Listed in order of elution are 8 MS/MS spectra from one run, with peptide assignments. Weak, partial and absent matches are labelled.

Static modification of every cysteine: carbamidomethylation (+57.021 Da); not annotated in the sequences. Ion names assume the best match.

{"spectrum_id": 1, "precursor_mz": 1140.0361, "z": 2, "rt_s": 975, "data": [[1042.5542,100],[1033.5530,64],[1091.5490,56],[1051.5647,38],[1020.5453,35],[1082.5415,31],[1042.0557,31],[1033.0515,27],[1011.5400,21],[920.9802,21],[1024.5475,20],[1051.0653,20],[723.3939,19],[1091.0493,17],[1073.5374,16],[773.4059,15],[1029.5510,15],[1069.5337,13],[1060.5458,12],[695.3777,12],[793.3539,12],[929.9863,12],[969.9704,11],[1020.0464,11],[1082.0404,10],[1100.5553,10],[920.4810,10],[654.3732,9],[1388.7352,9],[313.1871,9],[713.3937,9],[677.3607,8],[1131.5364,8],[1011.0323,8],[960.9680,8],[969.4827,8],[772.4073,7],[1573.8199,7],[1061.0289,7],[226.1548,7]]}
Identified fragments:
226.1548: y2-18
313.1871: y3-98
654.3732: b6
695.3777: y7-98
723.3939: b7-98
793.3539: y7
969.4827: b18-98(2+)
1091.0493: precursor-98(2+)
1131.5364: precursor-17(2+)
1388.7352: b13-98
Proposed sequence: AQGQIRS(ph)PTKTHTPSPTS(ph)PK
P(correct): 0.40
Next best: AQGQIRSPTKTHT(ph)PSPTS(ph)PK (0.25); AQGQIRS(ph)PTKTHTPS(ph)PTSPK (0.05); AQGQIRS(ph)PTKTHTPSPT(ph)SPK (0.05)
Neutral mass: 2278.058 Da

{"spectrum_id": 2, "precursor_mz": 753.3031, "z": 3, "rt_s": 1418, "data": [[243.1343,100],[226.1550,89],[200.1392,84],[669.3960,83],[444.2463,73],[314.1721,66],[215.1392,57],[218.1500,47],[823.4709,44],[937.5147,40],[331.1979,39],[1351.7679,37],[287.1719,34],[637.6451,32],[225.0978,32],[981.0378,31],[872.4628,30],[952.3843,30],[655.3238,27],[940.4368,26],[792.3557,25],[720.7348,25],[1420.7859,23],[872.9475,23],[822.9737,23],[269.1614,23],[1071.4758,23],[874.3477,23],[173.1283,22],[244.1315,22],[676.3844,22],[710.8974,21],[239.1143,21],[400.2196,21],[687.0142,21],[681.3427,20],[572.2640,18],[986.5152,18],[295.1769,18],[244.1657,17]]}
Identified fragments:
215.1392: a2
243.1343: b2
314.1721: b3
331.1979: y3
400.2196: y4-98
572.2640: y6-98
792.3557: y8-98
874.3477: y16-98(2+)
940.4368: b9
952.3843: y9-98
1071.4758: b10
Proposed sequence: LEAVSHTSDMHCGYGDS(ph)PSK
P(correct): 0.98
Chemical formula: C89H137N26O37PS2; Backbone bonds with an ion: 5 of 19; Protein: Adenylyl cyclase-associated protein 1 (Cap1, P40124); Neutral mass: 2256.887 Da

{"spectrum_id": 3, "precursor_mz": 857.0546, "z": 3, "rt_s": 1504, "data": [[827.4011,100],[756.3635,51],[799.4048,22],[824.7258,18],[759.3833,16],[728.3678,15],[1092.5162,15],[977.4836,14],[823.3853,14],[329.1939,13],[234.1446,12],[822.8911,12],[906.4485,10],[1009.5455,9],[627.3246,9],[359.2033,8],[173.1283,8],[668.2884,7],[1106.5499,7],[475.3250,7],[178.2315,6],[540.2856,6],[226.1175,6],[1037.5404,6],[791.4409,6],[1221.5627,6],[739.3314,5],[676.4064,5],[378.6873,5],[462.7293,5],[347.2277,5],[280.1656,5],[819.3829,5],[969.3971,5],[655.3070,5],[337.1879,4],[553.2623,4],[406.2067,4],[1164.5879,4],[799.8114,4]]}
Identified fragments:
234.1446: y2
329.1939: b3
347.2277: y3
378.6873: b7(2+)
462.7293: b9(2+)
475.3250: y4
540.2856: b5
627.3246: b6
676.4064: y6
728.3678: a7
739.3314: b14(2+)
756.3635: b7
791.4409: y7
799.4048: a8
822.8911: y16-98(2+)
823.3853: y16-98(2+) iso1
827.4011: b8
906.4485: y8
977.4836: y9
1009.5455: a10
1037.5404: b10
1092.5162: y10
1106.5499: b11-98
1221.5627: y11
Proposed sequence: TARPNSEAPLS(ph)GSEDADDSNKLSK
P(correct): 0.60
Next best: TARPNSEAPLSGS(ph)EDADDSNKLSK (0.40)
Protein: Eukaryotic translation initiation factor 5B (Eif5b, Q05D44); Neutral mass: 2568.142 Da

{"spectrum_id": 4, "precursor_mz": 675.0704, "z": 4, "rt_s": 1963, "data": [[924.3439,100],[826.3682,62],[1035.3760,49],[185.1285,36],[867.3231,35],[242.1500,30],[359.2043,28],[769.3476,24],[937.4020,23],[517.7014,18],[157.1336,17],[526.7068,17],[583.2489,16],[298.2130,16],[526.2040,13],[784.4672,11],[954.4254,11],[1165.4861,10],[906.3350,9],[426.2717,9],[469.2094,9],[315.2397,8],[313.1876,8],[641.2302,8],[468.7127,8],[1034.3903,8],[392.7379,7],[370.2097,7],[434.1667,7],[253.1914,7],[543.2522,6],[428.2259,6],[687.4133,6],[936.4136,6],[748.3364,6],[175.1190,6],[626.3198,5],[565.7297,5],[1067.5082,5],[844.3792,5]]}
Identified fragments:
175.1190: y1
392.7379: y8(2+)
687.4133: y7
748.3364: b7-98
784.4672: y8
Proposed sequence: (pyro)-QPQRDAS(ph)PGRGSHSQSSSPGALTLGR
P(correct): 0.35
Next best: (pyro)-QPQRDASPGRGSHSQSSS(ph)PGALTLGR (0.10)
Neutral mass: 2696.252 Da

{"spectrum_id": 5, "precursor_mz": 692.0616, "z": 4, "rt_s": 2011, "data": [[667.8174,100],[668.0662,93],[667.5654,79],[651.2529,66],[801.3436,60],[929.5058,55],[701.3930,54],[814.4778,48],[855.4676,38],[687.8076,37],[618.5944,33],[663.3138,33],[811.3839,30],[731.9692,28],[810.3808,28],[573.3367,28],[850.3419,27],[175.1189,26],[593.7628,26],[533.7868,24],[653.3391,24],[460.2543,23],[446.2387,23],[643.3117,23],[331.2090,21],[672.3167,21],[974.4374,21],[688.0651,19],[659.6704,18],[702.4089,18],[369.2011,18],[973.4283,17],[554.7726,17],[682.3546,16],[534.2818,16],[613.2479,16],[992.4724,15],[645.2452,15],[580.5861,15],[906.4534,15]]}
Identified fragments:
175.1189: y1
331.2090: y3
460.2543: y4
533.7868: y9(2+)
573.3367: y5
593.7628: b11-98(2+)
651.2529: b18(3+)
667.5654: precursor-98(4+)
667.8174: precursor-98(4+) iso1
668.0662: precursor-98(4+) iso2
687.8076: precursor-17(4+)
701.3930: y6
801.3436: b16-98(2+)
814.4778: y7
929.5058: y8
Proposed sequence: RTGESARS(ph)EDDAASGEHDIQIEGVR
P(correct): 0.30
Next best: RT(ph)GESARSEDDAASGEHDIQIEGVR (0.30); RTGES(ph)ARSEDDAASGEHDIQIEGVR (0.25)
Protein: Synaptic vesicle 2-related protein (Svop, Q8BFT9); Neutral mass: 2764.217 Da

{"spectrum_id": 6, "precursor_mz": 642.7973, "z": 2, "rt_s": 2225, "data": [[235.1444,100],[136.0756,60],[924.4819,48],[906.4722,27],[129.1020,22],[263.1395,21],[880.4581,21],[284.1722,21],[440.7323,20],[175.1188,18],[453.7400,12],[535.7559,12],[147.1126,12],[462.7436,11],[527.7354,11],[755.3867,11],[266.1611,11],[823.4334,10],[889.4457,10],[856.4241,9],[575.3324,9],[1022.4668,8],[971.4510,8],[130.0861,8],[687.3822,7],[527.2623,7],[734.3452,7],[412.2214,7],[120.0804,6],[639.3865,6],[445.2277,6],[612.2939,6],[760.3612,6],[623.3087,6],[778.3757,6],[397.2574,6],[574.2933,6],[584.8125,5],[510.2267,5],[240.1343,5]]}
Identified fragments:
129.1020: y1-18
130.0861: y1-17
136.0756: immonium Y
147.1126: y1
235.1444: a2
263.1395: b2
266.1611: y2-18
284.1722: y2
397.2574: y3
412.2214: y7-98(2+)
462.7436: y8-98(2+)
639.3865: y5
823.4334: y7-98
924.4819: y8-98
1022.4668: y8
Proposed sequence: YVTS(ph)DELLHK
P(correct): 0.98
Chemical formula: C54H86N13O21P; Backbone bonds with an ion: 5 of 9; Protein: Prickle-like protein 2 (Prickle2, Q80Y24); Neutral mass: 1283.580 Da

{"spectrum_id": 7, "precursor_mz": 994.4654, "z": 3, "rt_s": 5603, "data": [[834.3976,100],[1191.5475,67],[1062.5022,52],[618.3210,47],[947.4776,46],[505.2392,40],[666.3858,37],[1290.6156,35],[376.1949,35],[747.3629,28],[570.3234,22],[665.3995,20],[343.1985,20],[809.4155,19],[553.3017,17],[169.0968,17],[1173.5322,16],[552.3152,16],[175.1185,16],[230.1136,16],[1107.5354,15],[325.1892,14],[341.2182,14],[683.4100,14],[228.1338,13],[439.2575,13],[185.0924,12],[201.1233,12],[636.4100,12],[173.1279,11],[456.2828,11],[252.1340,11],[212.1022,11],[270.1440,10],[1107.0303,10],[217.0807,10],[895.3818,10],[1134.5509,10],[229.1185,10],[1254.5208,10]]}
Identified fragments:
169.0968: internal-PA
173.1279: internal-IS-28
175.1185: y1
201.1233: internal-IS
212.1022: b2-18
217.0807: internal-SE
228.1338: internal-IN
229.1185: internal-EV
230.1136: b2
325.1892: b3-18
341.2182: internal-LIN
343.1985: b3
376.1949: y3
439.2575: b4-17
456.2828: b4
505.2392: y4
552.3152: b5-18
553.3017: b5-17
570.3234: b5
618.3210: y5
665.3995: b6-18
666.3858: b6-17
683.4100: b6
747.3629: y6
834.3976: y7
947.4776: y8
1062.5022: y9
1173.5322: y10-18
1191.5475: y10
1290.6156: y11
Proposed sequence: QTLINIPALNDS(ph)DSEVEDISEIESNR
P(correct): 0.70
Next best: QTLINIPALNDSDS(ph)EVEDISEIESNR (0.30)
Protein: Tight junction protein 2 (Tjp2, Q9Z0U1); Neutral mass: 2980.374 Da

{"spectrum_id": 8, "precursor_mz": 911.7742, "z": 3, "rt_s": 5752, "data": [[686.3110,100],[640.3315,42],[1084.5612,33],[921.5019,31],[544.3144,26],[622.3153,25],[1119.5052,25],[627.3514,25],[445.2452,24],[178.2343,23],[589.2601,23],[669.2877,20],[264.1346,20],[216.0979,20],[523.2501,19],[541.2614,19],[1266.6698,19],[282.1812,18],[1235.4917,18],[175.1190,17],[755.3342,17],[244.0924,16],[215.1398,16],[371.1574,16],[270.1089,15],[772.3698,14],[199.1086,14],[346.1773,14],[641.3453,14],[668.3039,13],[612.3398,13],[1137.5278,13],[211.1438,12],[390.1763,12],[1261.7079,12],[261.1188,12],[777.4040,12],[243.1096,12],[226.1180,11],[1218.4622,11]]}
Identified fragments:
199.1086: internal-TP
211.1438: internal-PL
215.1398: internal-TL
216.0979: internal-SQ
243.1096: y2-18
244.0924: y2-17
261.1188: y2
270.1089: b3
282.1812: internal-PLA
371.1574: b4
445.2452: internal-PLAY
523.2501: b6-18
541.2614: b6
544.3144: internal-PLAYV
589.2601: y6
612.3398: a7
622.3153: b7-18
640.3315: b7
668.3039: y7-18
669.2877: y7-17
686.3110: y7
755.3342: y8-98
921.5019: b10
1084.5612: b11
1137.5278: y12-98
1218.4622: y12-17
1235.4917: y12
1266.6698: b13-18
Proposed sequence: GPDTGLVPLAYVTLTPTPSS(ph)PPGSSQN
P(correct): 0.50
Next best: GPDTGLVPLAYVTLTPT(ph)PSSPPGSSQN (0.30); GPDTGLVPLAYVTLTPTPS(ph)SPPGSSQN (0.05)
Protein: AP-4 complex accessory subunit RUSC2 (Rusc2, Q3V1Z0); Neutral mass: 2732.301 Da

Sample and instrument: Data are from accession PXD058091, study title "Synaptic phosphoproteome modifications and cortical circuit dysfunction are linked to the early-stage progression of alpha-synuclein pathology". In terms of species, the sample is from Mus musculus. Recorded for this sample: strain: C57; material: sensorimotor cortex homogenate; treatment: monomeric alpha-synuclein (control); time: 3 months post-injection; extract: phosphopeptide enrichment (PolyMAC). The proteins underwent trypsin digestion. Acquisition details: instrument Orbitrap Fusion Lumos, fragmentation HCD.